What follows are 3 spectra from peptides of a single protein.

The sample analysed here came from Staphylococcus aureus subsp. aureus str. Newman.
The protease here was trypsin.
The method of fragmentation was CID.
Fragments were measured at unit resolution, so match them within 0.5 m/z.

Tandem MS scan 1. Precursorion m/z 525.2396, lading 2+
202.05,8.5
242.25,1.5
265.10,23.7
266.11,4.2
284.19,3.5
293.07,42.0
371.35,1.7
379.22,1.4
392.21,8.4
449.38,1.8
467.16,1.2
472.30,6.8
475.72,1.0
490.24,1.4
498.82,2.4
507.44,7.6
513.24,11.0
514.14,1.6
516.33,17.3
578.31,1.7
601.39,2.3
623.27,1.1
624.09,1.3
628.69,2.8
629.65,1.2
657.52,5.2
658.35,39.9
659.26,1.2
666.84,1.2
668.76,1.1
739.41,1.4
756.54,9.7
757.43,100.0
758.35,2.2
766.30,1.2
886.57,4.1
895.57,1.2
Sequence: YEVGEGMEK[+8.0142]
Conf.: 99%
Marked peaks: 265.10 a2; 284.19 y2; 293.07 b2; 392.21 b3; 472.30 y4; 516.33 precursor-H2O++; 578.31 b5; 601.39 y5; 658.35 y6; 659.26 y6 isotope; 757.43 y7; 758.35 y7 isotope; 886.57 y8

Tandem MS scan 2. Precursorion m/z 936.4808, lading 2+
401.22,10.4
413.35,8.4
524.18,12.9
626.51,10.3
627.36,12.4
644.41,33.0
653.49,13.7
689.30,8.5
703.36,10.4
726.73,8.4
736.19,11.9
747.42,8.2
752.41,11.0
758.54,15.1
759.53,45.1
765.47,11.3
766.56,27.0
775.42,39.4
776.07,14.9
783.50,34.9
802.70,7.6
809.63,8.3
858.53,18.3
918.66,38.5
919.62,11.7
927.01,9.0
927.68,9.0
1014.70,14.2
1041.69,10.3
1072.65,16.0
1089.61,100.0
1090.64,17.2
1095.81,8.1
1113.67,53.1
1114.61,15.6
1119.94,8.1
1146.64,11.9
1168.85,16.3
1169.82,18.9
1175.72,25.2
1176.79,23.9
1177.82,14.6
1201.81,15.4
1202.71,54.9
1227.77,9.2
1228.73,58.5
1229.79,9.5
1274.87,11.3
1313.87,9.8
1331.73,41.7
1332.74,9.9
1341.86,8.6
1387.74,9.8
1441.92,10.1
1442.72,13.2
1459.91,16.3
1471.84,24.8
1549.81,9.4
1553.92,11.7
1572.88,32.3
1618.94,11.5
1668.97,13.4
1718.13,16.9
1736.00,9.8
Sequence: K[+8.0142]YLQEIC[+57.0215]AVDQDFVK[+8.0142]
Conf.: 99%
Marked peaks: 401.22 y3; 413.35 b3; 626.51 y5-H2O; 627.36 y5-NH3; 644.41 y5; 653.49 b5-NH3; 759.53 y6; 765.47 b6-H2O; 766.56 b6-NH3; 783.50 b6; 858.53 y7; 927.68 precursor-H2O++; 1014.70 b8; 1089.61 y9; 1090.64 y9 isotope; 1113.67 b9; 1114.61 b9 isotope; 1202.71 y10; 1228.73 b10; 1229.79 b10 isotope; 1331.73 y11; 1332.74 y11 isotope; 1442.72 y12-NH3; 1459.91 y12; 1471.84 b12; 1572.88 y13; 1618.94 b13; 1736.00 y14

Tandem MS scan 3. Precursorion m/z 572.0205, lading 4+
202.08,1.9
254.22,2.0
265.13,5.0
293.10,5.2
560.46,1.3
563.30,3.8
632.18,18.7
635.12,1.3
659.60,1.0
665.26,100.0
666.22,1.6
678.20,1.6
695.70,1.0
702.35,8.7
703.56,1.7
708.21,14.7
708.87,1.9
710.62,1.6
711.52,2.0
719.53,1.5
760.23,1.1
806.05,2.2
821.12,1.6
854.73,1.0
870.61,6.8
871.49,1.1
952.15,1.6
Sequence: YEVGEGMEK[+8.0142]R[+10.0083]EENFADEVK[+8.0142]
Conf.: 99%
Marked peaks: 254.22 y2; 265.13 a2; 293.10 b2; 632.18 y16+++; 665.26 y17+++; 702.35 y18-H2O+++ or y18-NH3+++; 708.21 y18+++

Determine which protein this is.
Elongation factor Ts (tsf, A6QGF7).

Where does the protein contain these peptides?
KYLQEICAVDQDFVK (234-248), YEVGEGMEK (271-279), YEVGEGMEKREENFADEVK (271-289).

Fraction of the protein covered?
Residue count: 34 covered of 293 total (12%).